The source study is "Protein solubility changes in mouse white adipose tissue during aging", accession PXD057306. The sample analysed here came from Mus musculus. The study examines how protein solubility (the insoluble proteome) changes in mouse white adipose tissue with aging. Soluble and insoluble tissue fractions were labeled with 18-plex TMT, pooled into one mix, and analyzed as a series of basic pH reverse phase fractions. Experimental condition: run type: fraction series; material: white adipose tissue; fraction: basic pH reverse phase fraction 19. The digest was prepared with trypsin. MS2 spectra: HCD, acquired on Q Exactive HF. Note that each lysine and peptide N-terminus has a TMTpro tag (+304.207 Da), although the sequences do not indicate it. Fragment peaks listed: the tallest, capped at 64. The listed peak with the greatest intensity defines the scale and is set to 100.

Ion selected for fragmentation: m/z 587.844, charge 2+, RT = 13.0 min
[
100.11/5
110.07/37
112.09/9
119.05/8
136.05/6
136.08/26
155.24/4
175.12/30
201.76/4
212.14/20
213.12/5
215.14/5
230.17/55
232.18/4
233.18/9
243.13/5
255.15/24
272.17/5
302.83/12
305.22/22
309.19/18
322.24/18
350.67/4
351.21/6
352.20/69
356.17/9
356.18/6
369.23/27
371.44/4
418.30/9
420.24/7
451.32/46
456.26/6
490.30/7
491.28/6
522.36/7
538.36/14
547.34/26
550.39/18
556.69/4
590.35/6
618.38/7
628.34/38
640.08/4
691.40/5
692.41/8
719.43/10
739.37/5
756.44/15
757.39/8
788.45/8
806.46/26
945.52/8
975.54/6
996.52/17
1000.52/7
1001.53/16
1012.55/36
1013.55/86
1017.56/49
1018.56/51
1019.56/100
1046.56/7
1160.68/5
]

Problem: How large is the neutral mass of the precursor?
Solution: 1173.673 Da. Working: subtract the proton mass 1.00728 from the m/z, then multiply by 2.

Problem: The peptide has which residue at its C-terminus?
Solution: R = arginine.

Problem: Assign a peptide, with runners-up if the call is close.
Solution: LEATSPPR
Est. probability: 99%
Other possibilities: none

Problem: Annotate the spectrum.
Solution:
mz,ion
112.09,Imm-R-NH3
175.12,y1
255.15,y2-NH3
272.17,y2
305.22,intact tag
351.21,y3-H2O
352.20,y3-NH3
369.23,y3
418.30,b1
456.26,y4
547.34,b2
618.38,b3
628.34,y6
719.43,b4
757.39,y7
788.45,b5-H2O
806.46,b5